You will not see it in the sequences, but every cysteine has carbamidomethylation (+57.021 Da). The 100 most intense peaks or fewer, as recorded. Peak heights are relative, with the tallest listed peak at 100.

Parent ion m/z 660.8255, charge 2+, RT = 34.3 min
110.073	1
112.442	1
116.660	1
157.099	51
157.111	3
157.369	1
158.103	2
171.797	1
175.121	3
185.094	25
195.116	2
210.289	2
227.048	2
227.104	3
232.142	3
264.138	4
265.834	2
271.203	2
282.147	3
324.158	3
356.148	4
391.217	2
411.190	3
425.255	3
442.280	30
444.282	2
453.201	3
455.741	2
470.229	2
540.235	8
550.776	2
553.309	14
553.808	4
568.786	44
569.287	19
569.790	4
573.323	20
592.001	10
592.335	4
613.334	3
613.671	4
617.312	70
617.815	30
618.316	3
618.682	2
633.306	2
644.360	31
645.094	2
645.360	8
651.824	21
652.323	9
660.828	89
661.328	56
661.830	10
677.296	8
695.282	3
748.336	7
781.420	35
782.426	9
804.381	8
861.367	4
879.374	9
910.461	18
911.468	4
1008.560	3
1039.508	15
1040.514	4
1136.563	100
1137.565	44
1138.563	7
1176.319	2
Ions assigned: 175.12 is y1 +R, 232.14 is y2 +G, 442.28 is y4 +PI, 573.32 is y5 +M, 644.36 is y6 +A, 781.42 is y7 +H, 391.22 is y7 2+, 910.46 is y8 +E, 455.74 is y8 2+, 1039.51 is y9 +E, 1136.56 is y10 +P, 568.79 is y10 2+, 617.31 is y11 2+ +P, 185.09 is b2 +SP, 282.15 is b3 +P, 411.19 is b4 +E, 540.24 is b5 +E, 677.30 is b6 +H, 748.34 is b7 +A, 879.37 is b8 +M, 157.11 is y1-H2O, 425.26 is y4-NH3, 264.14 is b3-H2O, 861.37 is b8-H2O, 157.10 is a2, 651.82 is prec-H2O 2+, 660.83 is prec 2+, 195.12 is int PP, 227.10 is int PE, 324.16 is int PPE, 356.15 is int PEE, 453.20 is int PPEE, 110.07 is immonium H, 158.10 is a2 13C, 569.29 is y10 2+ 13C, 569.79 is y10 2+ 13C2, 617.82 is y11 2+ 13C, 618.32 is y11 2+ 13C2, 645.36 is y6 13C, 652.32 is prec-H2O 2+ 13C, 661.33 is prec 2+ 13C, 661.83 is prec 2+ 13C2, 782.43 is y7 13C, 911.47 is y8 13C, 1040.51 is y9 13C, 1137.57 is y10 13C, 1138.56 is y10 13C2
Likeliest peptide: SPPEEHAMPIGR
How sure: 99%
Runners-up: n/a
Mods: none
Mass error: +5.5 ppm
Intensity explained: 91%
Source protein: Transcription factor ETV6 (ETV6, P41212)
Observed mass: 1319.636 Da

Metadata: The sample under study is from Homo sapiens. Ion dissociation was performed by HCD.